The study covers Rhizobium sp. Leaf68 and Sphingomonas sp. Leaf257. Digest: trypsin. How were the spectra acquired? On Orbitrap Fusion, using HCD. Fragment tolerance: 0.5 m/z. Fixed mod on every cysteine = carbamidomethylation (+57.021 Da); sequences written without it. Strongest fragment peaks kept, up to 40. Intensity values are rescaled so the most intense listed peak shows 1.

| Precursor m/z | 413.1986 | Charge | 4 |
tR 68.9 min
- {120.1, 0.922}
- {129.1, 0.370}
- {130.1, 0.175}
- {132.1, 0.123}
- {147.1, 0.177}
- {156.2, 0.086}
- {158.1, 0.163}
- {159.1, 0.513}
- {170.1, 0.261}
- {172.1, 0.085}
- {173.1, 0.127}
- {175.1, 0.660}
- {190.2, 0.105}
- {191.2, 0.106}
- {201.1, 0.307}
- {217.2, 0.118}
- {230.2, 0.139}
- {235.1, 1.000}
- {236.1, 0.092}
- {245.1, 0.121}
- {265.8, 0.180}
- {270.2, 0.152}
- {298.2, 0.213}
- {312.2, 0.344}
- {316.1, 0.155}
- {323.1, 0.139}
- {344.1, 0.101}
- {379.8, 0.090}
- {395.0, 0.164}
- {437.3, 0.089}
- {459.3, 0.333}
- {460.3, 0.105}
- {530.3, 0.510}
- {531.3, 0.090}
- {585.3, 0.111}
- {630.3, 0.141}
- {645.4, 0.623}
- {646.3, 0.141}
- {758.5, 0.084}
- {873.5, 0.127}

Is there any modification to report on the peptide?
Negative.

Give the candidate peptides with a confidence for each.
* DFWKAEDIDAFHR [0.99]

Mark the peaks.
a2	235.1
imm(F)	120.1
y1	175.1
y5	645.4
imm(W)	159.1
y4	530.3
y2	312.2
y3	459.3
y4++	265.8
b5-H2O	630.3
y5 13C	646.3
y3++	230.2
y7	873.5
b2-H2O	245.1
y3 13C	460.3
y4 13C	531.3
y6++	379.8
y7++	437.3
y6	758.5

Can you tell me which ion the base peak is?
m/z 235.1 represents a2, namely the first 2 residues (DF), charge 1+, minus CO.